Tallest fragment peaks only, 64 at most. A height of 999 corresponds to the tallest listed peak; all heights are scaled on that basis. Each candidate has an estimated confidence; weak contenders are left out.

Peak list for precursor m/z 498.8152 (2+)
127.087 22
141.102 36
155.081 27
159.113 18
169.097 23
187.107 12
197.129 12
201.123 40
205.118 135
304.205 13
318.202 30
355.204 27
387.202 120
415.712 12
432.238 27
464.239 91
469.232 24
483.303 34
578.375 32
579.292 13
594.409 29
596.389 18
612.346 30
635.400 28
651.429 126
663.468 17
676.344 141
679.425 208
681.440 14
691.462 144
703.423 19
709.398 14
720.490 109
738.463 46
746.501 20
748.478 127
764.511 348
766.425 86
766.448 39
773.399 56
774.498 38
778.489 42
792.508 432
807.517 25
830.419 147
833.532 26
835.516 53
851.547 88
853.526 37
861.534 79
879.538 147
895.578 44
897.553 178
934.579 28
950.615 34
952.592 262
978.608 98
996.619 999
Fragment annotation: y_2 +SV = 205.118, y_3 +L = 318.202, y_8 = 895.578, b_3 +TPR = 355.204, b_4 +K = 483.303, b_6 +PV = 679.425, b_7 +L = 792.508, b_8 +S = 879.538, y_2-H2O = 187.107, b_7-H2O = 774.498, b_8-H2O = 861.534, a_6 = 651.429, a_7 = 764.511, a_8 = 851.547, parent = 996.619, int PRKPV = 578.375, int PRKPVL = 691.462
Potential peptides: {"TPRKPVLSV": "very strong"}
Mods: none
Elemental formula: C45H81N13O12
Calculated monoisotopic mass: 995.6128 Da
Precursor error: +3.1 ppm
Intensity explained: 57%
Protein match: Cyclin-dependent kinase 2-interacting protein (CINP, Q9BW66)
Residues: 10-18
Observed mass: 995.616 Da
Residues whose order the peaks leave open: P2-R3, P5-V6

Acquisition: Origin (species): Homo sapiens. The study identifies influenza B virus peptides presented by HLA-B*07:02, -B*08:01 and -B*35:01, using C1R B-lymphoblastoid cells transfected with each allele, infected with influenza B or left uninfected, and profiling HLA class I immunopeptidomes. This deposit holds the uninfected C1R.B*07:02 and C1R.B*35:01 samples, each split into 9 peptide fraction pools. Experimental condition: strain: C1R.B*07:02; material: B-lymphoblastoid cells; genotype: transfected with HLA-B*07:02; treatment: uninfected; extract: HLA class I peptides immunopurified with W6/32 antibody; fraction: pool 4. Protease digestion: not performed. Data acquired on Q Exactive.